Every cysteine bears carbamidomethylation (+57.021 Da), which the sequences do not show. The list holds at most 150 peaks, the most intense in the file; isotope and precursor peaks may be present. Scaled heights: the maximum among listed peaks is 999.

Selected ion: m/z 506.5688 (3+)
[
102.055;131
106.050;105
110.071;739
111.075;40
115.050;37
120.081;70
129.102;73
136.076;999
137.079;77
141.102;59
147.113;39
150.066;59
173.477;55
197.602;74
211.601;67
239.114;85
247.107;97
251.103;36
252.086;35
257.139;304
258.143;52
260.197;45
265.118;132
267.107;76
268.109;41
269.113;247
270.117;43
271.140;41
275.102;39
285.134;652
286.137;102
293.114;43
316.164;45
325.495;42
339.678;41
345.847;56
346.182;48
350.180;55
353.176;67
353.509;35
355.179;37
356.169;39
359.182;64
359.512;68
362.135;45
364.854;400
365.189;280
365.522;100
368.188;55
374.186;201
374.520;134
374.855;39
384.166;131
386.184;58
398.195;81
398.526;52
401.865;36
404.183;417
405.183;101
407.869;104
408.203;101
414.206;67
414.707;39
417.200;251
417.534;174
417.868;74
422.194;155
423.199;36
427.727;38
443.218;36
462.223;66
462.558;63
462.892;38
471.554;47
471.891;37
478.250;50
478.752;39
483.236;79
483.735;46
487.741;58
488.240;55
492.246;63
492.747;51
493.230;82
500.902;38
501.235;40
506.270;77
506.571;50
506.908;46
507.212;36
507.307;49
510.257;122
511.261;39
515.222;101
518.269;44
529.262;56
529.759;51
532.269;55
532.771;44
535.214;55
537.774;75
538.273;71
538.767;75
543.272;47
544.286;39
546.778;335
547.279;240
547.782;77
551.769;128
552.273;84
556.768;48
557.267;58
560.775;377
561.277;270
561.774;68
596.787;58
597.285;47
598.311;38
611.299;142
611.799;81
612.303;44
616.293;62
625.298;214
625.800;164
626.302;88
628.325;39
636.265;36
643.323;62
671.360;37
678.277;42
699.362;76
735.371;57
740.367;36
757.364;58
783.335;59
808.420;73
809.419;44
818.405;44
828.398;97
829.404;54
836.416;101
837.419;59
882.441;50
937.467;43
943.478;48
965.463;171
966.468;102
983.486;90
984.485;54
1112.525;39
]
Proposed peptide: HFHAK[GG]FTHEYS
Confidence: 0.99
Elemental formula: C70H92N20O19 | Calculated mass: 1516.6848 Da | Mass error: -0.1 ppm | Intensity explained: 50% | Backbone bonds with an ion: 9 of 10 | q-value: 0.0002 | Species: Mus musculus | Measured neutral mass: 1516.685 Da
Fragment annotation: 102.055 (Imm-E); 106.050 (y1); 110.071 (Imm-H); 111.075 (Imm-H isotope); 120.081 (Imm-F); 136.076 (Imm-Y); 137.079 (Imm-Y isotope); 211.601 (b3^2); 239.114 (int TH); 251.103 (y2-H2O); 257.139 (a2); 258.143 (a2 isotope); 265.118 (int EY-CO); 267.107 (int HE); 269.113 (y2); 270.117 (y2 isotope); 275.102 (int EY-H2O); 285.134 (b2); 286.137 (b2 isotope); 293.114 (int EY); 356.169 (int FHA); 359.182 (b5-H2O^2); 368.188 (b5^2); 386.184 (int FTH); 404.183 (b3-H2O); 405.183 (b3-H2O isotope); 422.194 (b3); 423.199 (b3 isotope); 483.236 (b7-H2O^2); 483.735 (b7-H2O^2 isotope); 492.246 (b7^2); 492.747 (b7^2 isotope); 493.230 (b4); 506.571 (prec^3); 506.908 (prec^3 isotope); 515.222 (int FTHE); 535.214 (y4); 551.769 (b8-H2O^2); 552.273 (b8-H2O^2 isotope); 560.775 (b8^2); 561.277 (b8^2 isotope); 561.774 (b8^2 2nd isotope); 598.311 (int FHAK[GG]); 616.293 (b9-H2O^2); 625.298 (b9^2); 625.800 (b9^2 isotope); 626.302 (b9^2 2nd isotope); 636.265 (y5); 735.371 (b5); 783.335 (y6); 882.441 (b6); 983.486 (b7); 984.485 (b7 isotope)

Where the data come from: Taxonomy: Mus musculus. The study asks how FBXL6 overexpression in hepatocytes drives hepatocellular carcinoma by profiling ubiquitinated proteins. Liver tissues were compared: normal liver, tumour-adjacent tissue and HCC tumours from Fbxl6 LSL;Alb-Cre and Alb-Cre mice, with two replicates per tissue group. Recorded for this sample: material: liver tissue; health: hepatocellular carcinoma. Digestion was done with trypsin. Mass spectrometer Orbitrap Fusion, fragmentation HCD.